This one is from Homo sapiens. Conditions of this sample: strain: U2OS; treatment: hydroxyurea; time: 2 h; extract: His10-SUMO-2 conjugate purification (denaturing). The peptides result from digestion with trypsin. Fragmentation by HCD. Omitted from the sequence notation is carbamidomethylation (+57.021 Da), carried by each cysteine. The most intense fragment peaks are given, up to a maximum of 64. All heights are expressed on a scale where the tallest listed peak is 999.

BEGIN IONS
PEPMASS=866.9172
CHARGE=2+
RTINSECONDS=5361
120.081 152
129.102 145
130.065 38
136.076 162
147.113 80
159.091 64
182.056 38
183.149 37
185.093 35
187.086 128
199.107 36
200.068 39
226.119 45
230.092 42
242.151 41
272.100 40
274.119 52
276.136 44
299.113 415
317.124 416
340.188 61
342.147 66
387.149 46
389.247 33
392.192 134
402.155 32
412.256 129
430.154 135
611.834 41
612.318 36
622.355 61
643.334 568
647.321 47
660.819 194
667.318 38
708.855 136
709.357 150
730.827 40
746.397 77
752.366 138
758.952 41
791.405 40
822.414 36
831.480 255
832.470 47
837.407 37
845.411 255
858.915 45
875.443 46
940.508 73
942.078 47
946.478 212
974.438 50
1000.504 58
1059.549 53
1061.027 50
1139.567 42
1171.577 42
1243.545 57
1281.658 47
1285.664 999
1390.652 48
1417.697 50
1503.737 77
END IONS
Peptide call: [+43.0058]-WSMPELAEVEENKK (0.99)
Modifications: carbamylation on the N-terminus
Molecular formula: C75H117N19O26S
Calculated mass: 1731.8138 Da
Mass error: +3.5 ppm
Taxon: Homo sapiens
Precursor neutral mass: 1731.820 Da
Annotation: 129.102 = y1-H2O, 147.113 = y1, 159.091 = imm(W), 230.092 = b1, 299.113 = b2-H2O, 317.124 = b2, 340.188 = internal PEL, 389.247 = y3, 430.154 = b3-H2O, 643.334 = y11++, 708.855 = y12++, 709.357 = y12++ iso1, 746.397 = y6, 752.366 = y13++, 875.443 = y7, 946.478 = y8, 1059.549 = y9, 1171.577 = y10-NH3, 1285.664 = y11, 1503.737 = y13